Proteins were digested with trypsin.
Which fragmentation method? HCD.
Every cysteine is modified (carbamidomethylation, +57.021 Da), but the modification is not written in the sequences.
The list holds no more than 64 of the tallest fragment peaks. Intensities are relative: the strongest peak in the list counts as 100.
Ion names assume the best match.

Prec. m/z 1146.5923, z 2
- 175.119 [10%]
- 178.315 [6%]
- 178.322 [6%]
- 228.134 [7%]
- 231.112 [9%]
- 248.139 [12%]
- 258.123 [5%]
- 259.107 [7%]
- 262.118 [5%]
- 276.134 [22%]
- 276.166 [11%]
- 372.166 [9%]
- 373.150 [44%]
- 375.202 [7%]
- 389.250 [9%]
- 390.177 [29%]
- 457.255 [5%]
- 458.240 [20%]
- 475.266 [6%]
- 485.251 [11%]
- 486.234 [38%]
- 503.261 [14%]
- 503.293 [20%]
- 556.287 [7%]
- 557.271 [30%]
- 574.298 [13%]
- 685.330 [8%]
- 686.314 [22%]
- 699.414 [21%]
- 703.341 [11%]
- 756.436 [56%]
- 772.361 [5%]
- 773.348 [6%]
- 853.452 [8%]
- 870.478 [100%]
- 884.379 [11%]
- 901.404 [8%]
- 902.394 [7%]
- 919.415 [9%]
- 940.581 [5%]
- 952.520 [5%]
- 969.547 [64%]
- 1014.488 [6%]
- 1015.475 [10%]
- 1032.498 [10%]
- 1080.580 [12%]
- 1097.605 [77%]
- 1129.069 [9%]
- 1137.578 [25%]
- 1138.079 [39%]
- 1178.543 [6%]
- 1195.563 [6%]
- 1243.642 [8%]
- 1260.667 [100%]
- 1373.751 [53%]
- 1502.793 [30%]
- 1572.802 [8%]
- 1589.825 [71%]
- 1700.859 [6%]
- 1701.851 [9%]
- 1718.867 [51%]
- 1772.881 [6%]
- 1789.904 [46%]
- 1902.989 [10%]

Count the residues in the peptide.
20 amino acid residues.

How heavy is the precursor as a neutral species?
The calculation (m/z − 1.00728) × 2 returns 2291.170 Da.

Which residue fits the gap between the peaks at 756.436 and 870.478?
Spacing 114.042 -> asparagine (N), residue mass 114.043.

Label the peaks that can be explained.
mz,ion
175.119,y1+
276.166,y2+
389.250,y3+
503.293,y4+
699.414,y6+
756.436,y7+
870.478,y8+
969.547,y9+
1097.605,y10+
1260.667,y11+
1373.751,y12+
1502.793,y13+
1589.825,y14+
1718.867,y15+
1902.989,y17+
276.134,b2+
390.177,b3+
503.261,b4+
574.298,b5+
703.341,b6+
919.415,b8+
1032.498,b9+
1195.563,b10+
853.452,y8-NH3+
952.520,y9-NH3+
1080.580,y10-NH3+
1243.642,y11-NH3+
1572.802,y14-NH3+
1700.859,y15-H2O+
1701.851,y15-NH3+
258.123,b2-H2O+
259.107,b2-NH3+
372.166,b3-H2O+
373.150,b3-NH3+
485.251,b4-H2O+
486.234,b4-NH3+
556.287,b5-H2O+
557.271,b5-NH3+
685.330,b6-H2O+
686.314,b6-NH3+
772.361,b7-H2O+
773.348,b7-NH3+
901.404,b8-H2O+
902.394,b8-NH3+
1014.488,b9-H2O+
1015.475,b9-NH3+
1178.543,b10-NH3+
248.139,a2+
475.266,a4+
1137.578,prec-H2O++
1138.079,prec-NH3++
228.134,internal NL
262.118,internal FN
375.202,internal FNL

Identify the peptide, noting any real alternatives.
QFNLAESELYQVNGPVNLTR
Match probability: 0.90
Next best: none in contention